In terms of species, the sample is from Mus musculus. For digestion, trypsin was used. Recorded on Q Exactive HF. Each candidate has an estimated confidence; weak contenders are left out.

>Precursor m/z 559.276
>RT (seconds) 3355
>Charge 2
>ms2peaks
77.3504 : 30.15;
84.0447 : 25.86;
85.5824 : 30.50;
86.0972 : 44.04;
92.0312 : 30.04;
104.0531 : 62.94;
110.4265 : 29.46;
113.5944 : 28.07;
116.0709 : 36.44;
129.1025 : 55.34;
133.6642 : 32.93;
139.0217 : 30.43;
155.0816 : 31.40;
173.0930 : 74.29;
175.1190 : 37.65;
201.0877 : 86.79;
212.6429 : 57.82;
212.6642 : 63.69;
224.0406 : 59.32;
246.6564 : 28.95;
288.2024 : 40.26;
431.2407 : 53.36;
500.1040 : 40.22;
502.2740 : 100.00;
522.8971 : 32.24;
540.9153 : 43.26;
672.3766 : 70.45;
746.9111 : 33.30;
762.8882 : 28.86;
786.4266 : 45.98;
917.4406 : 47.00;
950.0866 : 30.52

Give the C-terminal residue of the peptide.
Residue: arginine (R).

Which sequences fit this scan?
AEMNGLAAQGR [confident]

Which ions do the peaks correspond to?
  84.0447 imm. E-H2O
  86.0972 imm. L/I
  104.0531 imm. M
  173.0930 a2
  175.1190 y1
  201.0877 b2
  431.2407 y4
  502.2740 y5
  672.3766 y7
  786.4266 y8

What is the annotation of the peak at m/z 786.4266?
The peak at m/z 786.4266 is the ion y8, which here means the last 8 residues (NGLAAQGR), charge 1+.

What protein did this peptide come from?
Fructose-bisphosphate aldolase C (Aldoc, P05063), residues 332 to 342.

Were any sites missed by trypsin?
There are none.

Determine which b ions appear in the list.
b2.